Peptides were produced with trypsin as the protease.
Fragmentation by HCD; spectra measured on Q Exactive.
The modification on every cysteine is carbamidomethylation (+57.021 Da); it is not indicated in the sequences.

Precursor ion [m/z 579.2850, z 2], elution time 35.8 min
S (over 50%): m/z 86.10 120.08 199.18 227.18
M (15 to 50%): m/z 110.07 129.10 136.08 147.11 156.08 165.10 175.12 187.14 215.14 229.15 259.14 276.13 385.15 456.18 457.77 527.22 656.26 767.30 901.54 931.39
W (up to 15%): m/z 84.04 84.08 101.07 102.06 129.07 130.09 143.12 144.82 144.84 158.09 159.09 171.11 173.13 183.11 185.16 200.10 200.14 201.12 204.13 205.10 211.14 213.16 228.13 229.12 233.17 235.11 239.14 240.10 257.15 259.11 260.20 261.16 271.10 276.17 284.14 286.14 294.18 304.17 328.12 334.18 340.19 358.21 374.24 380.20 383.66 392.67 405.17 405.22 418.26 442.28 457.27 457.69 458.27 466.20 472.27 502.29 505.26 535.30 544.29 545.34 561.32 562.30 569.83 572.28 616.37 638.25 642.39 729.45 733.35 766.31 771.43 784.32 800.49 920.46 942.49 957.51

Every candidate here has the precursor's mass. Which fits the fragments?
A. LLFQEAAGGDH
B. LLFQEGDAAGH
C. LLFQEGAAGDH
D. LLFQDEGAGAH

Best fit: A
Matching the b and y ions to the spectrum gives 13 for A, 10 for B, 11 for C and 9 for D.

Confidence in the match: confident
Matched peaks:
  84.04 imm(E-H2O)
  86.10 imm(L/I)
  101.07 imm(Q)
  102.06 imm(E)
  110.07 imm(H)
  120.08 imm(F)
  129.07 int AG
  156.08 y1
  199.18 a2
  200.10 int AAG
  227.18 b2
  233.17 int LF-CO
  261.16 int LF
  271.10 y2
  276.13 int FQ
  328.12 y3
  374.24 b3
  383.66 y8-H2O++
  385.15 y4
  392.67 y8++
  456.18 y5
  457.69 y9-NH3++
  466.20 y9++
  527.22 y6
  638.25 y7-H2O
  656.26 y7
  766.31 y8-H2O
  767.30 y8-NH3
  784.32 y8
  931.39 y9